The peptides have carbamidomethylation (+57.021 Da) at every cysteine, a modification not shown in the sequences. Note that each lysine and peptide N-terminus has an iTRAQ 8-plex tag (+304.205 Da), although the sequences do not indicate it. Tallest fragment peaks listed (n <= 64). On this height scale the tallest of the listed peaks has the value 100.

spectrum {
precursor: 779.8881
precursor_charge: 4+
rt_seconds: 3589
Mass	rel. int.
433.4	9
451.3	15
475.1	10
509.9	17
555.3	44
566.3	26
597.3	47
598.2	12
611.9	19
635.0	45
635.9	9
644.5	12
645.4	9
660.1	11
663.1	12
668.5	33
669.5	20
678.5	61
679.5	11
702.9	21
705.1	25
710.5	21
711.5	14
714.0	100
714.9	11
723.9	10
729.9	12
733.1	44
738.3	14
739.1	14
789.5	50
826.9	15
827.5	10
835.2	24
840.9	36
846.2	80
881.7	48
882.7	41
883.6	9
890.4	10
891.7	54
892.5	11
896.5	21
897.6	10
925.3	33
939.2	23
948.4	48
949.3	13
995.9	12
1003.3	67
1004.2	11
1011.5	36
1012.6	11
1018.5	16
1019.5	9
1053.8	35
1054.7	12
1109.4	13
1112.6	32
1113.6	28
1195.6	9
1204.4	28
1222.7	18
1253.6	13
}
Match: GAGTDENCLIEILASRTN(deam)GEIFQM(ox)R
Match confidence: highly likely, 95%
PTMs: deamidation on N18 and oxidation on M24; Error: +0.4 ppm; Share of listed intensity explained: 56%; Bond coverage: 14 of 24; Residues whose order the peaks leave open: G1-A2, G3-C8, G19-E20, F22-R25
Identified fragments: y4+ 597.3; y5+ 710.5; y7+ 896.5; y8+ 1011.5; y9+ 1112.6; y10++ 635.0; y11++ 678.5; y12++ 714.0; y14++ 826.9; y15++ 891.7; y16++ 948.4; b2+ 433.4; b8+ 1109.4; b9+ 1222.7; b12++ 789.5; b13++ 846.2; b14++ 881.7; b15++ 925.3; b16++ 1003.3; b17++ 1053.8; y4+ isotope 598.2; y7+ isotope 897.6; y8+ isotope 1012.6; y9+ isotope 1113.6

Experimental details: The origin of the sample is Rattus rattus. Digestion enzyme: trypsin. The instrument was LTQ Orbitrap Velos, and the fragmentation method was CID. Fragment masses are of low resolution, good to about 0.5 m/z.